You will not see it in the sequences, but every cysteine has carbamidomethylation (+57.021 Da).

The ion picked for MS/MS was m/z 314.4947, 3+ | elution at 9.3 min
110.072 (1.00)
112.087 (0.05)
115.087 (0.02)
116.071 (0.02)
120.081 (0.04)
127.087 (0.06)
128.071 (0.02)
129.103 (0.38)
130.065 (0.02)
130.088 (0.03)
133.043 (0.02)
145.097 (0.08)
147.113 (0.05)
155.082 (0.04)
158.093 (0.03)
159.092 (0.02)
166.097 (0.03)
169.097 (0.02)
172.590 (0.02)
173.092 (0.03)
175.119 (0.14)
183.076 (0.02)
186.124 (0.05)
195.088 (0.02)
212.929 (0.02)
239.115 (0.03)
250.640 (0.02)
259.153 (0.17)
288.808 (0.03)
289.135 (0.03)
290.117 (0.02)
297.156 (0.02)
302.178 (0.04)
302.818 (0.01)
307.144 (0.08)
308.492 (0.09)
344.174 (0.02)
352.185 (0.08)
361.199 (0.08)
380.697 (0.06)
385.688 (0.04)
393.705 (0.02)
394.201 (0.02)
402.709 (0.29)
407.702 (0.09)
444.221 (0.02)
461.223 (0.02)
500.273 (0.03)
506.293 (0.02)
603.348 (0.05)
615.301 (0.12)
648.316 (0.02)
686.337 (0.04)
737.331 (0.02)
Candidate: HTADRWR
Match probability: 0.99
Mods: none | Calculated mass: 940.4627 Da | Precursor error: -0.5 ppm | Matched intensity: 63% | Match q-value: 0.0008 | From protein: Heat shock protein beta-1 (HSPB1, P04792) | Location: 90-96 | Residues whose order the peaks leave open: A3-D4
Fragment annotation:
- 175.12: y1
- 361.20: y2
- 259.15: y3^2
- 352.19: y5^2
- 402.71: y6^2
- 239.12: b2
- 158.09: y1-17
- 344.17: y2-17
- 172.59: y2-17^2
- 500.27: y3-17
- 250.64: y3-17^2
- 615.30: y4-17
- 686.34: y5-17
- 393.71: y6-18^2
- 308.49: parent-18^3
- 145.10: int. TA-28
- 155.08: int. TA-18
- 173.09: int. TA
- 444.22: int. TADR
- 110.07: imm. H
- 112.09: imm. R-17
- 159.09: imm. W

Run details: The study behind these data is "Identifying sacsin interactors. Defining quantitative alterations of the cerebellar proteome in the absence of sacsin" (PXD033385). The study covers Homo sapiens and Mus musculus. Recorded for this sample: strain: SH-SY5Y; material: SH-SY5Y cells differentiated into neurons; genotype: SACS knockout; treatment: anti-sacsin immunoprecipitation; extract: sacsin immunoprecipitation eluate; method: Q Exactive HF. Proteolysis was carried out with trypsin. Fragment ions were generated by HCD.